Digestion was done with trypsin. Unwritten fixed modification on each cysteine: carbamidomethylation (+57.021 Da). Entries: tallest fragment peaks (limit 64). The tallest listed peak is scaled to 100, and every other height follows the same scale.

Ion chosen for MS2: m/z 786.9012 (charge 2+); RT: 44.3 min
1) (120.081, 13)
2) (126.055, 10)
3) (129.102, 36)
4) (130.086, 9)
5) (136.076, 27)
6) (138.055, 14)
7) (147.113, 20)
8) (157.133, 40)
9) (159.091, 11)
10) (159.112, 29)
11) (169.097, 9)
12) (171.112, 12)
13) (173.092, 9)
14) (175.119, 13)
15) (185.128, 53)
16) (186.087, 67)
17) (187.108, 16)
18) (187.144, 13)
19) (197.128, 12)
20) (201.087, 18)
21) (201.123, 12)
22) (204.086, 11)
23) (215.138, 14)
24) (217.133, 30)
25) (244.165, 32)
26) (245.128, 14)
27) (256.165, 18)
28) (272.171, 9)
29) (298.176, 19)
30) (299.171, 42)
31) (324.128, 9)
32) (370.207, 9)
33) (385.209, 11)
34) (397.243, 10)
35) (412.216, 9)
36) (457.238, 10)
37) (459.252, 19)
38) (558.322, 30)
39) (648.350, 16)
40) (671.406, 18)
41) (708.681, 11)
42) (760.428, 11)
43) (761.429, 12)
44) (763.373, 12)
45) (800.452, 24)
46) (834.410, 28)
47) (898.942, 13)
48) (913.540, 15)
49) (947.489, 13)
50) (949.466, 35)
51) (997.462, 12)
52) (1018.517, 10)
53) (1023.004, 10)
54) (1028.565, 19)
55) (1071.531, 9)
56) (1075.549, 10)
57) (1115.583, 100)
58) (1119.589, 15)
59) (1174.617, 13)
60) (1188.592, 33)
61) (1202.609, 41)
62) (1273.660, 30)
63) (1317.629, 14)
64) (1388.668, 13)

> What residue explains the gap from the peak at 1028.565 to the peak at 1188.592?
The two peaks differ by 160.027; this matches cysteine (C) with carbamidomethylation, residue mass 160.031.

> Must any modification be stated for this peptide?
Negative.

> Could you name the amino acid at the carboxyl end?
Lysine, written K.

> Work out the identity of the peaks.
147.11: y_1 +K
244.17: y_2 +P
459.25: y_4 +SQ
558.32: y_5 +V
671.41: y_6 +I
800.45: y_7 +E
913.54: y_8 +L
1028.57: y_9 +D
1188.59: y_10 +C
1317.63: y_11 +E
1388.67: y_12 +A
185.13: b_2 +AL
256.17: b_3 +A
385.21: b_4 +E
129.10: y_1-H2O
130.09: y_1-NH3
997.46: b_9-H2O
157.13: a_2
412.22: internal-VSQP

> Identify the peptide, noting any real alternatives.
ALAECDLEIVSQPK
Posterior probability: 0.99

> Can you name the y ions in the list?
y1, y2, y4, y5, y6, y7, y8, y9, y10, y11 and y12.

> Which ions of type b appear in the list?
b2, b3 and b4.